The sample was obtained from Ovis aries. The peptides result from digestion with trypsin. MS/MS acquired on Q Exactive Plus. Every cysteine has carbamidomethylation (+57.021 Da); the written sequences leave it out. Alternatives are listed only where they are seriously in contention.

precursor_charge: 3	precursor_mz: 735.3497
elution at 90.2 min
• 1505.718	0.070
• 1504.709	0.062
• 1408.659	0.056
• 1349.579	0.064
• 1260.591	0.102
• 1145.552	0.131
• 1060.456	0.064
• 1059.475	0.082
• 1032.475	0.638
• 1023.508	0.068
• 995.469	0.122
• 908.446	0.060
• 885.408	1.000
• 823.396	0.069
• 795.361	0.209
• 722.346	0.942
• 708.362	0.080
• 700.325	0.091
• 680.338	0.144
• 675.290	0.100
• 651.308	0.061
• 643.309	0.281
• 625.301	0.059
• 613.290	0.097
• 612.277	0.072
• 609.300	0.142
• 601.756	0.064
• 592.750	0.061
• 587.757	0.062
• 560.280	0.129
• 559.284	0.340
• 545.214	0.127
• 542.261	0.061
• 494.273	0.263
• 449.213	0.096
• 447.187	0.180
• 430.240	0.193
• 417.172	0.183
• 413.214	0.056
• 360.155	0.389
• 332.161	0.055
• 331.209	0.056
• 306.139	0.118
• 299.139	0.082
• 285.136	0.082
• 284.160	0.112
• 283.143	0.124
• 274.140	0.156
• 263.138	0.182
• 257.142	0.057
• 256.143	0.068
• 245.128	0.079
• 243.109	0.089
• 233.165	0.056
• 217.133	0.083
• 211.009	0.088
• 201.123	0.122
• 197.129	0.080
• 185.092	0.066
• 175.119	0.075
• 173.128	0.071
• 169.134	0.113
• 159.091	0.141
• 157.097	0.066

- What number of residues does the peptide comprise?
  Peptide length = 19 residues.

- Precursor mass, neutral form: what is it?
  Computed: 2203.027 Da. Method: (m/z − 1.00728) × 3.

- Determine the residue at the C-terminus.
  Alanine (A)

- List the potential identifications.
  SSNQPVSPFDIFYYERPSA
Match probability: 99%

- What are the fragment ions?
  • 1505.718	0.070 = y12 isotope
• 1504.709	0.062 = y12
• 1408.659	0.056 = ?
• 1349.579	0.064 = ?
• 1260.591	0.102 = y10
• 1145.552	0.131 = y9
• 1060.456	0.064 = ?
• 1059.475	0.082 = b10
• 1032.475	0.638 = y8
• 1023.508	0.068 = ?
• 995.469	0.122 = ?
• 908.446	0.060 = ?
• 885.408	1.000 = y7
• 823.396	0.069 = ?
• 795.361	0.209 = ?
• 722.346	0.942 = y6
• 708.362	0.080 = ?
• 700.325	0.091 = b7
• 680.338	0.144 = ?
• 675.290	0.100 = ?
• 651.308	0.061 = ?
• 643.309	0.281 = int. PVSPFD
• 625.301	0.059 = ?
• 613.290	0.097 = b6
• 612.277	0.072 = int. YYER
• 609.300	0.142 = ?
• 601.756	0.064 = ?
• 592.750	0.061 = ?
• 587.757	0.062 = ?
• 560.280	0.129 = ?
• 559.284	0.340 = y5
• 545.214	0.127 = ?
• 542.261	0.061 = y5-17
• 494.273	0.263 = ?
• 449.213	0.096 = int. YER
• 447.187	0.180 = int. SPFD
• 430.240	0.193 = y4
• 417.172	0.183 = b4
• 413.214	0.056 = y4-17
• 360.155	0.389 = int. PFD
• 332.161	0.055 = int. SPF
• 331.209	0.056 = ?
• 306.139	0.118 = ?
• 299.139	0.082 = ?
• 285.136	0.082 = ?
• 284.160	0.112 = int. PVS
• 283.143	0.124 = ?
• 274.140	0.156 = y3
• 263.138	0.182 = ?
• 257.142	0.057 = ?
• 256.143	0.068 = ?
• 245.128	0.079 = int. PF
• 243.109	0.089 = int. NQ
• 233.165	0.056 = ?
• 217.133	0.083 = int. PF-28
• 211.009	0.088 = ?
• 201.123	0.122 = ?
• 197.129	0.080 = int. PV
• 185.092	0.066 = int. SP
• 175.119	0.075 = ?
• 173.128	0.071 = ?
• 169.134	0.113 = int. PV-28
• 159.091	0.141 = ?
• 157.097	0.066 = int. SP-28

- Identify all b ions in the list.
  b4, b6, b7 and b10.

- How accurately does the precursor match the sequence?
  Against the calculated m/z of 735.3480, the error is +2.3 ppm.

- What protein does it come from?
  CUB domain-containing protein (JEQ12_011725, A0A836CSK9), residues 116 to 134.

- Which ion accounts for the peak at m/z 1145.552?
  The m/z 1145.552 peak is y9, meaning the last 9 residues (IFYYERPSA), charge 1+.